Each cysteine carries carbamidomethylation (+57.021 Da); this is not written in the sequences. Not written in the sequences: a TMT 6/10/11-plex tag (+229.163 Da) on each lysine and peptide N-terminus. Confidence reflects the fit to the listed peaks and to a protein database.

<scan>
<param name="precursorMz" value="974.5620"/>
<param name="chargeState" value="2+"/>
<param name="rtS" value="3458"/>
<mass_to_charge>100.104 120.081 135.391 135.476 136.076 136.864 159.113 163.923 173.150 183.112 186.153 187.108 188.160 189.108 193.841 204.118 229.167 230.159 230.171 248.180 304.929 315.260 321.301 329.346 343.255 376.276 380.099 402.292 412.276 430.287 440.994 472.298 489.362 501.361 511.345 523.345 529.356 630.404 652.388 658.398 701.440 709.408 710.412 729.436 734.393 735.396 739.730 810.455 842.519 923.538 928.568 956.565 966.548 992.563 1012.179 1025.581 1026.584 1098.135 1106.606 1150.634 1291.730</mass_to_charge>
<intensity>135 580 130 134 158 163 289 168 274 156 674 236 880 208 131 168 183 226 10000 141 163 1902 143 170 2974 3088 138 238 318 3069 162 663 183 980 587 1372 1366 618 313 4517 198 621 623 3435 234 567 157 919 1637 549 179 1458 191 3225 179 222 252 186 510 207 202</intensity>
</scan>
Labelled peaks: y1 = 376.276; y2 = 523.345; y3 = 652.388; y4 = 709.408; y5 = 810.455; y6 = 923.538; y7 = 992.563; y8 = 1106.606; b1 = 343.255; b2 = 430.287; b3 = 529.356; b4 = 658.398; b5 = 729.436; b6 = 842.519; b7 = 956.565; b8 = 1025.581; b2-H2O = 412.276; b3-H2O = 511.345; a1 = 315.260; a2 = 402.292; a3 = 501.361; a4 = 630.404; a5 = 701.440; a7 = 928.568; internal SV-CO = 159.113; internal S(-18.01)L = 183.112; internal SV = 187.108; Imm-F = 120.081; intact tag = 230.171; b8 13C = 1026.584
Proposed sequence: LSVEALNS(-18.01)LTGEFK, probability 90%
Modifications: dehydration on S8
Chemical formula: C83[13C]8H148N18[15N]2O26
Error: +0.6 ppm
Share of listed intensity explained: 85%
Cleavages seen: 13 of 13
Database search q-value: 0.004
Neutral mass: 1947.109 Da
Order not fixed by the main ion series: none

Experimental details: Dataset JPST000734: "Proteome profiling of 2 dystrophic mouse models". Organism: Mus musculus. Recorded for this sample: strain: C57BL/6 background; material: tibialis anterior muscle; health: mixed: healthy and Duchenne muscular dystrophy models; time: 80 weeks of age; multiplexed genotypes: wild type, mdx, mdx52 (3 mice each); fraction: IEF fraction 51. Proteins were cut into peptides with trypsin. The fragmentation method was HCD, and the measurements were made on Q Exactive.